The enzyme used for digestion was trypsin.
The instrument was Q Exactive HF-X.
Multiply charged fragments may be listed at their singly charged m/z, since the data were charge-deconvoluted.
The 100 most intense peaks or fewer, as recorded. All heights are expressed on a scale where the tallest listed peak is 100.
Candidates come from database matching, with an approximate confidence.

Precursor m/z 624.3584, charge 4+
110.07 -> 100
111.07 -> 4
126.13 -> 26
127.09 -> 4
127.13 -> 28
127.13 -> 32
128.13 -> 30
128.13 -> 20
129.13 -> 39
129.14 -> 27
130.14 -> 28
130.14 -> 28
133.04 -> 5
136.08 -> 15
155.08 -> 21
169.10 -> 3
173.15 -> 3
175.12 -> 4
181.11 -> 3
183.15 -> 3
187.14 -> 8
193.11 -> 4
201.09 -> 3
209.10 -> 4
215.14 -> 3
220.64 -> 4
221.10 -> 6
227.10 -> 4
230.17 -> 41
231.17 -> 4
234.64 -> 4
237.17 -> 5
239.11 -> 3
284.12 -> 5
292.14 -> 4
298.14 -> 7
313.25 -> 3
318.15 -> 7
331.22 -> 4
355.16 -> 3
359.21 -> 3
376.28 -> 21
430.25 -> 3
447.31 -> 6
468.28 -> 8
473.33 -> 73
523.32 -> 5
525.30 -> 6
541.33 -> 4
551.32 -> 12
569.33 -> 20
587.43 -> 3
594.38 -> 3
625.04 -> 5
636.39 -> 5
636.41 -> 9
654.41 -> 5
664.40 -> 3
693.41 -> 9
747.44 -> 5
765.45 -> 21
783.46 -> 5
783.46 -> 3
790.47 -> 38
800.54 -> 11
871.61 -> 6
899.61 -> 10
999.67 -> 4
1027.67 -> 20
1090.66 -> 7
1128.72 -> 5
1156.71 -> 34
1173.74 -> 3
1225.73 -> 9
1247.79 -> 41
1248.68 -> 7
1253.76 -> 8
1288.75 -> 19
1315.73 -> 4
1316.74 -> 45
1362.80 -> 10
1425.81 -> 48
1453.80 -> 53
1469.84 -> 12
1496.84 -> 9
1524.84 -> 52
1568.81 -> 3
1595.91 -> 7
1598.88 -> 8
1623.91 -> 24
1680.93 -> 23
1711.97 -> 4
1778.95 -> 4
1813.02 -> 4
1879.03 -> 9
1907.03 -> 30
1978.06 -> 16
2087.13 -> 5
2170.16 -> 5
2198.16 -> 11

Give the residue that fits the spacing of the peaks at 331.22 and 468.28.
The gap comes to 137.06. The residue that fits is histidine (H), residue mass 137.06.

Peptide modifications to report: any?
Yes, the peptide carries a TMT 6/10/11-plex tag on the N-terminus, a TMT 6/10/11-plex tag on K11 and a TMT 6/10/11-plex tag on K17.

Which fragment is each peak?
mz,ion
110.07,Imm-H
230.17,whole tag
129.13,tag reporter
127.13,tag reporter
128.13,tag reporter
130.14,tag reporter
127.13,tag reporter
130.14,tag reporter
129.14,tag reporter
126.13,tag reporter
765.45,b5-H2O
376.28,y1
128.13,tag reporter
569.33,b3
1469.84,y10
551.32,b3-H2O
468.28,b2
1253.76,y8
1598.88,y11
447.31,y2
783.46,b5
111.07,Imm-H 13C
234.64,b2++
231.17,whole tag 13C
1711.97,y12
1813.02,y13
541.33,a3
331.22,b1
664.40,b4-H2O
594.38,y3

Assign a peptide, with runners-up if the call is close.
1. [TMT6plex]-THTITIESEGK[TMT6plex]GSTFAK[TMT6plex], probability 0.99